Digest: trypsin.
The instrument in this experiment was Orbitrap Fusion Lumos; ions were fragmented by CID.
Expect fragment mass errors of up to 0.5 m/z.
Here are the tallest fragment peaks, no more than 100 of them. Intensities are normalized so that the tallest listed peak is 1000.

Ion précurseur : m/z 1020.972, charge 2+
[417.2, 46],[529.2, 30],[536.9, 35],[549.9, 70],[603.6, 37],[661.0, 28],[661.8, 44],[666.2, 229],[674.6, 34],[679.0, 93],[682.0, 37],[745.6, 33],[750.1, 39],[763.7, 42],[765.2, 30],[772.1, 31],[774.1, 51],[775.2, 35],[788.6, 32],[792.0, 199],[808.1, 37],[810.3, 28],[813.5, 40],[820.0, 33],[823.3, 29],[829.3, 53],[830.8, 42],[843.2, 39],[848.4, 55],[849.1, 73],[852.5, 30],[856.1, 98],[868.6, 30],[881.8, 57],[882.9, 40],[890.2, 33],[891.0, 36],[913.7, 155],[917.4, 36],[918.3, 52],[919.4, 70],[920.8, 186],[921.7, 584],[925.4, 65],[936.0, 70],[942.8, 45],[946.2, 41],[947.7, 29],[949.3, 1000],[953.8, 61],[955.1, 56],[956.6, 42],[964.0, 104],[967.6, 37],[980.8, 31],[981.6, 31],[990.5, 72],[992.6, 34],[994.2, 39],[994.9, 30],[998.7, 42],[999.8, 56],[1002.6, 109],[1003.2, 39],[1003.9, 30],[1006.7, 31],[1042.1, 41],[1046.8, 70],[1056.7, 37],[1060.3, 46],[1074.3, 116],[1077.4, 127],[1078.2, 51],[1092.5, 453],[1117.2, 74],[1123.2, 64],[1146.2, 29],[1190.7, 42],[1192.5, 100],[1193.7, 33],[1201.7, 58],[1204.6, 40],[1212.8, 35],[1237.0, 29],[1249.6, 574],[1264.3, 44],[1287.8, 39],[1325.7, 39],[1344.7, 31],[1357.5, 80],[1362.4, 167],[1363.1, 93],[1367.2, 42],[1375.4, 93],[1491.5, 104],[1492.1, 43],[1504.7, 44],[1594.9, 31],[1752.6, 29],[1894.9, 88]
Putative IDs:
* DVDGYELGDQPSVENYLK (very high, 99%)
Cleavages seen: 11 of 17; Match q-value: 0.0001; Precursor neutral mass: 2039.929 Da
Labelled peaks:
549.9	b(5)
661.0	b(6)-H2O
666.2	y(5)
679.0	b(6)
765.2	y(6)
774.1	b(7)-H2O
792.0	b(7)
849.1	b(8)
856.1	y(15)²⁺
913.7	y(16)²⁺
946.2	b(9)-H2O
949.3	y(8)
964.0	b(9)
1060.3	y(9)-NH3
1074.3	b(10)-H2O
1077.4	y(9)
1078.2	y(9) iso1
1092.5	b(10)
1192.5	y(10)
1249.6	y(11)
1357.5	b(13)-H2O
1362.4	y(12)
1375.4	b(13)
1491.5	y(13)
1894.9	b(17)